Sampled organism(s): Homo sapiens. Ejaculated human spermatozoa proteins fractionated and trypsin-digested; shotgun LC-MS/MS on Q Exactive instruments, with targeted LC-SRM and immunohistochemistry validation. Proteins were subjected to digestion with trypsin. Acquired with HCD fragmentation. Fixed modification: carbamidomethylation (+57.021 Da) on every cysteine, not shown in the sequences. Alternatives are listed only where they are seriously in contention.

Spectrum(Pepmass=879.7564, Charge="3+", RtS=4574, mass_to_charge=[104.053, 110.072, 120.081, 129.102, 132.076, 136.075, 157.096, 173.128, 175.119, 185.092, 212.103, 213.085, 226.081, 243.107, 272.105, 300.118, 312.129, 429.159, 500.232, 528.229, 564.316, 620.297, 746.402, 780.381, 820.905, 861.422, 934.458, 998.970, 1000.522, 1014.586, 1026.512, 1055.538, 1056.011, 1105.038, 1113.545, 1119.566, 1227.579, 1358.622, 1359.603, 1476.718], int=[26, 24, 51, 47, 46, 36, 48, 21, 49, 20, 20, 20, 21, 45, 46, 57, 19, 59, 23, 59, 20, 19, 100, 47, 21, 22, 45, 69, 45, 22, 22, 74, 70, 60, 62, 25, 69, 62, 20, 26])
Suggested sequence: SPDEVLEN(deam)IYGLMEGKDPATTGATK
Probability: 0.90
Bond coverage: 9 of 24 | Species: Homo sapiens | Observed mass: 2636.247 Da | Order taken from the database: S1-P2, N8-Y10, G11-K16, P18-K25
Annotation:
104.053,M immonium
129.102,y1-H2O
136.075,Y immonium
157.096,a2
185.092,b2
213.085,int PD
300.118,b3
429.159,b4
500.232,a5
528.229,b5
746.402,y8
861.422,y9
934.458,y18++
998.970,y19++
1055.538,y20++
1105.038,y21++
1476.718,y15